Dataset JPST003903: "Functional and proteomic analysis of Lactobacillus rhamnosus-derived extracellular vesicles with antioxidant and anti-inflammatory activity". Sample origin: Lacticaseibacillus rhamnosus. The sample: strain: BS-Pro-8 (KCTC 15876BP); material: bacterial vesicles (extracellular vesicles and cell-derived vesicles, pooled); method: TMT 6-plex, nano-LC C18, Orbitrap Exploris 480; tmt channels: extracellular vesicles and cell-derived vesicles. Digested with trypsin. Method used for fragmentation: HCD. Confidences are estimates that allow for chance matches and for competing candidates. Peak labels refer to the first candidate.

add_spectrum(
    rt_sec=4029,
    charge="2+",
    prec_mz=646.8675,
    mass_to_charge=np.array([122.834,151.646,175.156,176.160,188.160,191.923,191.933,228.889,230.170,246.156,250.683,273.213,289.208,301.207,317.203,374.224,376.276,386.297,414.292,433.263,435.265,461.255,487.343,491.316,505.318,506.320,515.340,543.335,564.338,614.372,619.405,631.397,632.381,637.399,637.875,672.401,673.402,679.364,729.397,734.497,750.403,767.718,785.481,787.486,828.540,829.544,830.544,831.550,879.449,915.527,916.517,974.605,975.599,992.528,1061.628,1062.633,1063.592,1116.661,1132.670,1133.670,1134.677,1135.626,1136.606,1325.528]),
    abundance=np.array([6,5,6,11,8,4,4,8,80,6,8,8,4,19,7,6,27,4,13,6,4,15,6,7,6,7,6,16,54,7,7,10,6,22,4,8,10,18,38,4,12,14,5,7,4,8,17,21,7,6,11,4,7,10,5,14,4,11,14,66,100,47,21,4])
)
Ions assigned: 376.28 (y1 +K(tmt)) | 564.34 (y3 +GM) | 679.36 (y4 +N(deam)) | 750.40 (y5 +A) | 879.45 (y6 +E) | 992.53 (y7 +L) | 301.21 (b1 +(tmt)-A) | 414.29 (b2 +L) | 543.34 (b3 +E) | 614.37 (b4 +A) | 729.40 (b5 +N(deam)) | 273.21 (a1) | 386.30 (a2) | 515.34 (a3) | 230.17 (tag ion)
Top candidate: (tmt)-ALEAN(deam)GMK(tmt) [0.99]
Modified residues: a TMT 6/10/11-plex tag on the N-terminus, deamidation on N5 and a TMT 6/10/11-plex tag on K8
Elemental formula: C50[13C]8H99N11[15N]2O17S
Monoisotopic mass: 1291.7212 Da
Mass error: -0.6 ppm
Bonds covered: 6 of 7
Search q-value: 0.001
Source protein: Phosphoglucosamine mutase (glmM, A0AAX0K2R7)
Stretches of unproven order: G6-M7